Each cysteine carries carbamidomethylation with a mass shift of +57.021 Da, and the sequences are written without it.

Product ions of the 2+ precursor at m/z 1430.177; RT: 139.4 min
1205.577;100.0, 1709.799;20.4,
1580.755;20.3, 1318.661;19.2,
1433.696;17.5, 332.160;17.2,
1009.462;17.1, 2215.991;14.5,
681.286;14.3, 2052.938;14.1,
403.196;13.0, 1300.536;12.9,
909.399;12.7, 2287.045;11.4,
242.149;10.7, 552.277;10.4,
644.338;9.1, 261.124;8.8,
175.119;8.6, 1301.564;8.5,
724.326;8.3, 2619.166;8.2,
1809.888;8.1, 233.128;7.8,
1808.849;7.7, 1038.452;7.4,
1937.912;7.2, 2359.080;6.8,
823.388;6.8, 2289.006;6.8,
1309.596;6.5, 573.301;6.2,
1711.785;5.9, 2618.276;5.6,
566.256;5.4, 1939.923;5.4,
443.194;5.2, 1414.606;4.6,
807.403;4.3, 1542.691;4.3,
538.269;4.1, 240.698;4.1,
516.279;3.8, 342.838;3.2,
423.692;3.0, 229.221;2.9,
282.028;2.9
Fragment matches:
ion	m/z
y1	175.119
y4	552.277
y6	724.326
y7	823.388
y9	1009.462
y11	1205.577
y12	1318.661
y13	1433.696
y14	1580.755
y15	1709.799
y17	1937.912
y18	2052.938
y19	2215.991
y20	2287.045
y23++	1309.596
b2	242.149
b5	573.301
b6	644.338
b7	807.403
int. PY-CO	233.128
int. PY	261.124
int. PYA	332.160
int. PYAA	403.196
int. PYAAY	566.256
int. PYAAYD	681.286
Peptide call: LQPYAAYDEVEFDIPVGEVGDVYDR
Confidence in the match: near certain
Next best: nothing close
Mods: none | Formula: C130H187N29O44 | Calculated mass: 2858.3287 Da | Intensity explained: 74% | Bond coverage: 15 of 24 | Source protein: NADH-quinone oxidoreductase subunit C/D 2 (nuoC2, O67335) | Residues: 424-448 | Protein's organism: Aquifex aeolicus | Observed mass: 2858.339 Da | Order taken from the database: L1-Q2, P3-A5, E9-V10, P15-V16, G17-E18, G20-D21, V22-D24

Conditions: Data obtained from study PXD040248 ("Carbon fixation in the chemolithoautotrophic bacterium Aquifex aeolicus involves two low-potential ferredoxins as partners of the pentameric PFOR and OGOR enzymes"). Sample species: Aquifex aeolicus. The digest was prepared with trypsin. The instrument was Q Exactive, and the fragmentation method was HCD.